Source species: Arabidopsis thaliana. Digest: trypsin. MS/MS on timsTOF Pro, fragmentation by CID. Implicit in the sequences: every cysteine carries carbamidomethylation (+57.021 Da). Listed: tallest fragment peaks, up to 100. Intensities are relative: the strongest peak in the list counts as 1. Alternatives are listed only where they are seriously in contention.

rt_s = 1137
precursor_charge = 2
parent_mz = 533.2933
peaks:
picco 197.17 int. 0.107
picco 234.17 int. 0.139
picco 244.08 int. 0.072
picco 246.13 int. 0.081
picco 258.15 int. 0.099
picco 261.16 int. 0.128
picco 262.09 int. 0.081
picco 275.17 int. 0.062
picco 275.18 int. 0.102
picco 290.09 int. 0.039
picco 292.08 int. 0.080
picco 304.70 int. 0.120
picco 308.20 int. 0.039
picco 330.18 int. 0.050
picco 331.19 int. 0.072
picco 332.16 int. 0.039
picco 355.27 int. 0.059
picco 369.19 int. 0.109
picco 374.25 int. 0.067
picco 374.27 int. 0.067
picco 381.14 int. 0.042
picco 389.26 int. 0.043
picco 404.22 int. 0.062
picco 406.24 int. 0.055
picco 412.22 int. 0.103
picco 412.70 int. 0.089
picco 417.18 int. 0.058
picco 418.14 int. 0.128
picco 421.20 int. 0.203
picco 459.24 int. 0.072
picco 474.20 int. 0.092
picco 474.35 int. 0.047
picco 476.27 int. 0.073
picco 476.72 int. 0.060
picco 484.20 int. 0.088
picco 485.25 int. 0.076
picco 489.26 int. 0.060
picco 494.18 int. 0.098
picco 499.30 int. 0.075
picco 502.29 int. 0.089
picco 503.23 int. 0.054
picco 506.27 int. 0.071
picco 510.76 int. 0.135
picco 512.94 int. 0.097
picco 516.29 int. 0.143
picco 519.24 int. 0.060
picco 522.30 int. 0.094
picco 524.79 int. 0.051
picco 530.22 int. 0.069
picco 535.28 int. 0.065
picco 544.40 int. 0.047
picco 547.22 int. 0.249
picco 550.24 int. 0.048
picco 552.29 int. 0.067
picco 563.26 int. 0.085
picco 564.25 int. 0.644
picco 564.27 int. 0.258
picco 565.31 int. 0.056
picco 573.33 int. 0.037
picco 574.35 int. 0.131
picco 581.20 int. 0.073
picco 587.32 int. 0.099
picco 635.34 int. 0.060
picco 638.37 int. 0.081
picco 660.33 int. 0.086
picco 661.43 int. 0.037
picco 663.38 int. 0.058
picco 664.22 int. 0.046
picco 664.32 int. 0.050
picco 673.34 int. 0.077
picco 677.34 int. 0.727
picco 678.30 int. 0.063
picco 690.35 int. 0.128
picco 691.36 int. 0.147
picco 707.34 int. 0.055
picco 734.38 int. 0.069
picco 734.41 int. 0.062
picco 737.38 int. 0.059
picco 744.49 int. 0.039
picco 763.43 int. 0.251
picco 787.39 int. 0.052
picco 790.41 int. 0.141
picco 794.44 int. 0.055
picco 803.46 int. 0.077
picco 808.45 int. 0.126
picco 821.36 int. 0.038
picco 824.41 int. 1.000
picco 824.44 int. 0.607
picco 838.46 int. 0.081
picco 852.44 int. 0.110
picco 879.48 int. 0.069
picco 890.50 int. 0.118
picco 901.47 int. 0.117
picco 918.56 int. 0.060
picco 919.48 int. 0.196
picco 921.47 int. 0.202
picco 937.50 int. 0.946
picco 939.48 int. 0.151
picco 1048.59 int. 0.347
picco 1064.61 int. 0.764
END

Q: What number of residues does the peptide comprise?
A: Residues: 8.

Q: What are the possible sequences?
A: KIFICEQK (confidence 99%)

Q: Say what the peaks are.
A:
m/z 258.15: y2-NH3
m/z 275.17: y2
m/z 374.25: internal IFI
m/z 389.26: b3
m/z 404.22: y3
m/z 412.70: y6^2
m/z 421.20: internal FIC
m/z 524.79: parent-NH3^2
m/z 547.22: y4-NH3
m/z 550.24: internal FICE
m/z 564.25: y4
m/z 677.34: y5
m/z 824.41: y6
m/z 901.47: b7-H2O
m/z 919.48: b7
m/z 937.50: y7